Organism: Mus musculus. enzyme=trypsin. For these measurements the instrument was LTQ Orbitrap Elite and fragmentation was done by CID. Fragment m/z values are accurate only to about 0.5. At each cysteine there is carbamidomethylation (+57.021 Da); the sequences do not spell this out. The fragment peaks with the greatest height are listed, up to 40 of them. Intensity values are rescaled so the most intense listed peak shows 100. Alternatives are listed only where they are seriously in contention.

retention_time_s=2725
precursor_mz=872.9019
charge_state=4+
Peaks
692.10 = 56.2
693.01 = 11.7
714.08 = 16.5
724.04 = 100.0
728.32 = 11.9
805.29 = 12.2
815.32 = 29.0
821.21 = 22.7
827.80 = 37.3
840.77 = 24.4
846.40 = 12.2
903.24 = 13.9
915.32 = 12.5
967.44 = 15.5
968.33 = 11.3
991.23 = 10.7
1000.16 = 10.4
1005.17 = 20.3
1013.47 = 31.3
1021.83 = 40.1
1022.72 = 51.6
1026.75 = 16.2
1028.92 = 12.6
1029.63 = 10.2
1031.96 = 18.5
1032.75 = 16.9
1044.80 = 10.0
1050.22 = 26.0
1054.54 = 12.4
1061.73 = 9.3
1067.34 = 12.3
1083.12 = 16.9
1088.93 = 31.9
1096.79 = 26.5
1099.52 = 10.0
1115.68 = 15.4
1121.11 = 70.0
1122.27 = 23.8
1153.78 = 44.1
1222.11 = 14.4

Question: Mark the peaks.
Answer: 728.32 = y8 | 724.04 = y15^2+ | 846.40 = y17^2+ +ED | 903.24 = y18^2+ +N | 967.44 = y19^2+ +E | 1031.96 = y20^2+ +E | 1096.79 = y21^2+ +E | 1153.78 = y22^2+ +N | 1222.11 = y23^2+ +H | 815.32 = y23^3+ | 1026.75 = y28^3+ | 1088.93 = y30^3+ +DA | 1121.11 = y31^3+ +P | 805.29 = b7 | 714.08 = b12^2+ | 1021.83 = b17^2+

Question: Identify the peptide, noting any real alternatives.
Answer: KPDAYTEQLHNEEENEDARTM(+15.99)ATAAASIGGPR
Estimated probability: 98%

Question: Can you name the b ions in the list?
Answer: b7, b12 and b17.

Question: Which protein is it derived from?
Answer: Proton-transporting V-type ATPase complex assembly regulator TMEM9 (Tmem9, Q9CR23), residues 118 to 149.

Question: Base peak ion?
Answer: That's y15^2+ at m/z 724.04, in other words the last 15 residues (ARTMATAAASIGGPR), charge 2+.